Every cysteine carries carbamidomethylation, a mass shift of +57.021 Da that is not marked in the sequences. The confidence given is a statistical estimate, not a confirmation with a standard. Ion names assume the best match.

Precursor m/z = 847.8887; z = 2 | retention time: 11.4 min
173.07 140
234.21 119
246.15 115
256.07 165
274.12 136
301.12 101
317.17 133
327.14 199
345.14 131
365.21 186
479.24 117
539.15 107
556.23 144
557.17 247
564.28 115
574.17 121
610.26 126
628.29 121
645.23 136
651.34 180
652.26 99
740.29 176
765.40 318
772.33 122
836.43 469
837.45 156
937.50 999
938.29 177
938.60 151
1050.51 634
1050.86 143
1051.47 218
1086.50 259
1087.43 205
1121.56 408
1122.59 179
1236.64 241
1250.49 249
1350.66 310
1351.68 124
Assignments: 234.21 [y2+ +SK], 365.21 [y3+ +M], 564.28 [y5+ +AQ], 651.34 [y6+ +S], 765.40 [y7+ +N], 836.43 [y8+ +A], 937.50 [y9+ +T], 1050.51 [y10+ +L], 1121.56 [y11+ +A], 1236.64 [y12+ +D], 1350.66 [y13+ +N], 173.07 [b2+ +GD], 274.12 [b3+ +T], 345.14 [b4+ +A], 574.17 [b6+ +ND], 645.23 [b7+ +A], 256.07 [b3-H2O+], 327.14 [b4-H2O+], 556.23 [b6-H2O+], 557.17 [b6-NH3+], 628.29 [b7-NH3+], 740.29 [b8-H2O+], 246.15 [a3+], 317.17 [a4+], 652.26 [y6+ isotope], 837.45 [y8+ isotope], 1122.59 [y11+ isotope], 1351.68 [y13+ isotope]
Suggested sequence: GDTANDALTANSAQMSK, 0.99
Modifications: none
Chemical formula: C66H111N21O29S
Monoisotopic mass: 1693.7577 Da
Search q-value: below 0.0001
Protein: Outer membrane protein (Nmar_1360, A9A2L7)
Protein positions: 67-83
Taxon: Nitrosopumilus maritimus
Measured neutral mass: 1693.763 Da
Order not fixed by the main ion series: G1-D2, A13-Q14, S16-K17

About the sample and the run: Taxon: Nitrosopumilus maritimus SCM1. Digest: trypsin. Run on Orbitrap Fusion. MS2 resolution: low (0.5 m/z tolerance).